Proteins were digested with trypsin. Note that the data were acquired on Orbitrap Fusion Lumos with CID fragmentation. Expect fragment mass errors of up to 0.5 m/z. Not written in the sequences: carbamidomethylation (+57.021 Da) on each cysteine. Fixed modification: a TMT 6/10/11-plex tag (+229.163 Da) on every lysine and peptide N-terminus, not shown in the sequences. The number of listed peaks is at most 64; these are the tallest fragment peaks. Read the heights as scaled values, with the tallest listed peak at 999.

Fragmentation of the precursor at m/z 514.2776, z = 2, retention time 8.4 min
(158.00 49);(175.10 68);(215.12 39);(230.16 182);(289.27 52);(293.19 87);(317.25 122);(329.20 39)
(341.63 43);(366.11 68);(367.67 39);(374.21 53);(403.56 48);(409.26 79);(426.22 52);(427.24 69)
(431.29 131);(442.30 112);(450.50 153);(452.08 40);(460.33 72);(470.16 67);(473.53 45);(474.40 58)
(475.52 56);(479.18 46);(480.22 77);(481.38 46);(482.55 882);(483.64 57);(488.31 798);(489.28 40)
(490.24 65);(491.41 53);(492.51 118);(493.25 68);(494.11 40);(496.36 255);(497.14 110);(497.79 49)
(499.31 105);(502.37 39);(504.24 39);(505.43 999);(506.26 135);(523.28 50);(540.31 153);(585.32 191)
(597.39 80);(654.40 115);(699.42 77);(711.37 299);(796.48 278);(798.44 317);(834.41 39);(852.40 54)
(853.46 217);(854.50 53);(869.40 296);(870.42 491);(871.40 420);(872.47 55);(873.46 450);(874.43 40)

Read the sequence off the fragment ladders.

Precursor m/z 514.2776, charge 2+, neutral mass 1026.541 Da.

Start at 19.018 (water plus a proton) and follow the y series from the C-terminus:
y1 175.10: +156.08 = R
y? 540.31: +365.21 = a gap of unknown composition
y? 597.39: +57.08 = G
y? 654.40: +57.01 = G
y? 711.37: +56.97 = G
How far from the last y ion to MH+? 316.18 = S with the terminal +229.16

Take a proton (1.007) as the start and read the b series from the N-terminus:
b1 317.25: +316.24 = S with the terminal +229.16
b2 374.21: +56.96 = G
b3 431.29: +57.08 = G
b4 488.31: +57.02 = G
b5 585.32: +97.01 = P
b7 796.48: +211.16 = possibly N + P
b8 853.46: +56.98 = G
End of the b ladder to MH+ - H2O: 156.08 = R

Result: SGGGP[gap 211.16]GR, incomplete where a mass is shown.

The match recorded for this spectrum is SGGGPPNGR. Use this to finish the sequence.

211.16: PN, 211.096 by calculation
Peptide mass: 1026.541 Da (calculated).

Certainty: confident
Interpreted peaks: 175.10 [y1], 215.12 [y2-NH3], 289.27 [a1], 317.25 [b1], 329.20 [y3-NH3], 374.21 [b2], 426.22 [y4-NH3], 431.29 [b3], 460.33 [a4], 488.31 [b4], 489.28 [b4 13C], 505.43 [p-H2O(2+)], 523.28 [y5-NH3], 540.31 [y5], 585.32 [b5], 597.39 [y6], 654.40 [y7], 711.37 [y8], 796.48 [b7], 853.46 [b8], 854.50 [b8 13C]